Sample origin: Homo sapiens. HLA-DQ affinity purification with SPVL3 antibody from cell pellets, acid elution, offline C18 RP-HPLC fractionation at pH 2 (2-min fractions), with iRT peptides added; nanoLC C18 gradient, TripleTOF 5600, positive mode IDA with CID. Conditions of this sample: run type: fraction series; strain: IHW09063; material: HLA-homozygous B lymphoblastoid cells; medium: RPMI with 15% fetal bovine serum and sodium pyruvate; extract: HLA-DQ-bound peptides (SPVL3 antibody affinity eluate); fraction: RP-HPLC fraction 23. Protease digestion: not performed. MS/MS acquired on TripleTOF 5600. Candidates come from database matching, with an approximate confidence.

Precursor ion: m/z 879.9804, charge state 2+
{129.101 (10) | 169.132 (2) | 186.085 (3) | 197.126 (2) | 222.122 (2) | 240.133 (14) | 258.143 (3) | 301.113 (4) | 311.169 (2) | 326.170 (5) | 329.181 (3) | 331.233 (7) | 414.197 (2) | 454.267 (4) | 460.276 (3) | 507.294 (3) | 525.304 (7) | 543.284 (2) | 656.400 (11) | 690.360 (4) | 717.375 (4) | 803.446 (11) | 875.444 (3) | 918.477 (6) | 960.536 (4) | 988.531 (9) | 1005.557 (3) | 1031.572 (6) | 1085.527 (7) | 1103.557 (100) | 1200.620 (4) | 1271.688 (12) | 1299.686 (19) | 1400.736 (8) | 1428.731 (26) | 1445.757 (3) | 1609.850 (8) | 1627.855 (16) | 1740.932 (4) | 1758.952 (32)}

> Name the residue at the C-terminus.
L/I, leucine or isoleucine.

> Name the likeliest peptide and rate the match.
1. NADLFRGTLDPVEKAL (prob. 99%)

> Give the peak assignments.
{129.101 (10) ? | 169.132 (2) int PV-CO | 186.085 (3) b2 | 197.126 (2) int PV | 222.122 (2) ? | 240.133 (14) int EK-H2O | 258.143 (3) int EK | 301.113 (4) b3 | 311.169 (2) int EKA-H2O | 326.170 (5) int LDP | 329.181 (3) int EKA | 331.233 (7) y3 | 414.197 (2) b4 | 454.267 (4) int PVEK | 460.276 (3) y4 | 507.294 (3) ? | 525.304 (7) int PVEKA | 543.284 (2) b10-H2O²⁺ | 656.400 (11) y6 | 690.360 (4) ? | 717.375 (4) b6 | 803.446 (11) ? | 875.444 (3) b8 | 918.477 (6) ? | 960.536 (4) a9 | 988.531 (9) b9 | 1005.557 (3) ? | 1031.572 (6) ? | 1085.527 (7) b10-H2O | 1103.557 (100) b10 | 1200.620 (4) b11 | 1271.688 (12) a12 | 1299.686 (19) b12 | 1400.736 (8) a13 | 1428.731 (26) b13 | 1445.757 (3) ? | 1609.850 (8) b15-H2O | 1627.855 (16) b15 | 1740.932 (4) ? | 1758.952 (32) parent}